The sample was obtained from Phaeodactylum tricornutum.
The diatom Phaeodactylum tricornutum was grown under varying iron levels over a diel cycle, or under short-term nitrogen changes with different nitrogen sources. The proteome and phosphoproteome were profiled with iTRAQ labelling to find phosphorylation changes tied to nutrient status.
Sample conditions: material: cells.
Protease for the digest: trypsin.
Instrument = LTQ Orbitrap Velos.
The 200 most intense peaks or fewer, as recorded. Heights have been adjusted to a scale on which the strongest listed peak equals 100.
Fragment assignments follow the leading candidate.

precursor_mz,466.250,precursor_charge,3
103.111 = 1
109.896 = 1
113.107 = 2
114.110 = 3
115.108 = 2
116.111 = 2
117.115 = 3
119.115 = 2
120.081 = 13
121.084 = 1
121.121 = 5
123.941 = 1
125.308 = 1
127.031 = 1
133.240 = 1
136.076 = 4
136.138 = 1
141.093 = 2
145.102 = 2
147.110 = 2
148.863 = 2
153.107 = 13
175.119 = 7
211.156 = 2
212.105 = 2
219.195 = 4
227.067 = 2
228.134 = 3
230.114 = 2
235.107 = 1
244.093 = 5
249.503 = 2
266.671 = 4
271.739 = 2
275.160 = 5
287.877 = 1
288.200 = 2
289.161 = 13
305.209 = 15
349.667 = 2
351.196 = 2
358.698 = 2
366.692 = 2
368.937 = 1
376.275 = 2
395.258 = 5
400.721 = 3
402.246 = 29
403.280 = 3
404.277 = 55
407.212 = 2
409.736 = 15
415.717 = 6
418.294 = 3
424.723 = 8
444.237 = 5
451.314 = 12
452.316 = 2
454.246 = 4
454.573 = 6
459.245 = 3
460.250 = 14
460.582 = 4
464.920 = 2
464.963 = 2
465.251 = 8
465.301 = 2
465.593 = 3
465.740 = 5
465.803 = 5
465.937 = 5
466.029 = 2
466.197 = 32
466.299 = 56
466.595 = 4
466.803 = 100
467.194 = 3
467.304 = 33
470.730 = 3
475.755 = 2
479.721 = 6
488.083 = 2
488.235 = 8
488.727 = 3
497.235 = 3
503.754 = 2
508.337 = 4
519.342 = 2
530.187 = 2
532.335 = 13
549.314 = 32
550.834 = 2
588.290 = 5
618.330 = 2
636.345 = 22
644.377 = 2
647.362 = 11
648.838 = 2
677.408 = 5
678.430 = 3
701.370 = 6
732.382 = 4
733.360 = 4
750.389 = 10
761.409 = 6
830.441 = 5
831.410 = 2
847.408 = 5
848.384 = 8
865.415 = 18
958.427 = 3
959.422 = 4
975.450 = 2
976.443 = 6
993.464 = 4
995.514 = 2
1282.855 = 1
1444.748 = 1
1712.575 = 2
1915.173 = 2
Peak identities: y1 +R = 175.119, y2 +N = 289.161, y3 +L = 402.246, y4 +F = 549.314, y4^2 = 275.160, y5 +S = 636.345, y6 +N = 750.389, y7 +D = 865.415, y8 +Q = 993.464, y8^2 = 497.235, b1 +[iTRAQ8plex]-V = 404.277, b2 +Q = 532.335, b3 +D = 647.362, b4 +N = 761.409, b6 +SF = 995.514, y5-H2O = 618.330, y6-H2O = 732.382, y6-NH3 = 733.360, y6-H2O^2 = 366.692, y7-H2O = 847.408, y7-NH3 = 848.384, y8-H2O = 975.450, y8-NH3 = 976.443, y8-H2O^2 = 488.235, y8-NH3^2 = 488.727, b5-H2O = 830.441, b5-NH3 = 831.410, precursor-H2O^3 = 460.250, internal LN = 228.134, internal SF = 235.107, internal QD = 244.093, reporter ion = 113.107, reporter ion = 114.110, reporter ion = 115.108, reporter ion = 116.111, reporter ion = 117.115, reporter ion = 119.115, reporter ion = 121.121, precursor-H2O^3 isotope = 460.582
Interpretation: [iTRAQ8plex]-VQDNSFLNR [99%]
PTMs: an iTRAQ 8-plex tag on the N-terminus
Matched intensity: 40%
From protein: Uncharacterized protein (PTTT1_LOCUS25443, A0A8J9X7A8)
Residues: 67-75
Stretches of unproven order: none